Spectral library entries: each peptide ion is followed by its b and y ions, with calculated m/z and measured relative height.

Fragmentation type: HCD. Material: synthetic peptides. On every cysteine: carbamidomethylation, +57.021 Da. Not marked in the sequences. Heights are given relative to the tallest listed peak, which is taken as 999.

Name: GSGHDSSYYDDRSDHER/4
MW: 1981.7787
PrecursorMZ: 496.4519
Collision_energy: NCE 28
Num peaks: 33
145.061 27 b2
175.119 36 y1
221.114 24 y3++
267.132 21 y6+++
271.104 5 b6++
304.162 13 y2
305.474 67 y7+++
314.620 15 b7++
339.141 15 b4
343.816 13 y8+++
396.151 23 b8++
398.171 191 y9+++
400.194 51 y6++
441.220 70 y3
452.525 99 y10+++
454.168 26 b5
457.707 225 y7++
481.536 14 y11+++
515.221 606 y8++
541.200 33 b6
560.549 8 b15+++
594.575 31 y14+++
596.753 999 y9++
613.582 168 y15+++
628.232 175 b7
642.593 46 y16+++
643.279 19 y5
678.284 171 y10++
721.800 32 y11++
771.790 19 b14++
791.295 112 b8
822.830 22 y13++
1069.386 9 b10

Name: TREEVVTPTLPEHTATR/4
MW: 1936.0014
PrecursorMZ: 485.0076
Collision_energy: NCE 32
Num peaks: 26
175.119 140 y1
258.624 26 b4++
276.167 19 y2
293.159 85 y5++
308.158 21 b5++
347.204 66 y3
357.680 24 y6++
374.868 321 y10+++
387.199 21 b3
406.206 559 y7++
408.217 188 b7++
408.551 40 y11+++
448.251 154 y4
462.749 233 y8++
513.272 103 y9++
516.241 486 b4
561.799 533 y10++
585.310 230 y5
588.304 28 b16+++
612.323 79 y11++
615.310 853 b5
714.378 624 b6
811.406 999 y7
815.426 135 b7
924.490 100 y8
1025.537 86 y9

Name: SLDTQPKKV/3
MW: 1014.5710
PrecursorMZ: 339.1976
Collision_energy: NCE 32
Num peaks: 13
118.086 140 y1
201.123 245 b2
236.168 23 y4++
246.181 856 y2
316.150 24 b3
350.721 101 y6++
374.276 267 y3
408.235 197 y7++
464.777 13 y8++
471.329 999 y4
599.388 39 y5
700.435 63 y6
815.462 84 y7

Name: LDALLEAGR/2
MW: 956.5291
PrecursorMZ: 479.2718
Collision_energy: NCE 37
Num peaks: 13
175.119 180 y1
229.118 995 b2
232.140 67 y2
273.156 12 y5++
300.155 593 b3
303.178 489 y3
413.239 38 b4
432.220 508 y4
545.304 999 y5
658.388 376 y6
729.425 619 y7
783.425 3 b8
844.452 404 y8

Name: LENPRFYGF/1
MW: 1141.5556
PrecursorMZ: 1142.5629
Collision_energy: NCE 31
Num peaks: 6
357.177 208 b3
610.331 429 b5
757.399 110 b6
786.393 876 y6
900.436 999 y7
977.484 152 b8

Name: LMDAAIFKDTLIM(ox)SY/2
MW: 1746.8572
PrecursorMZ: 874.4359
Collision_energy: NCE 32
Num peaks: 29
182.081 375 y1
245.132 386 b2
269.113 761 y2
360.159 879 b3
416.149 999 y3
431.196 292 b4
502.233 696 b5
529.233 147 y4
553.781 58 b10++
610.323 33 b11++
615.317 243 b6
642.317 23 y5
666.865 9 b12++
740.383 17 b13++
743.364 25 y6
752.374 20 y13++
762.385 102 b7
890.480 30 b8
986.486 103 y8
1005.507 77 b9
1106.555 175 b10
1133.555 226 y9
1219.639 225 b11
1246.639 117 y10
1317.676 71 y11
1332.723 107 b12
1388.713 28 y12
1479.759 10 b13
1503.740 47 y13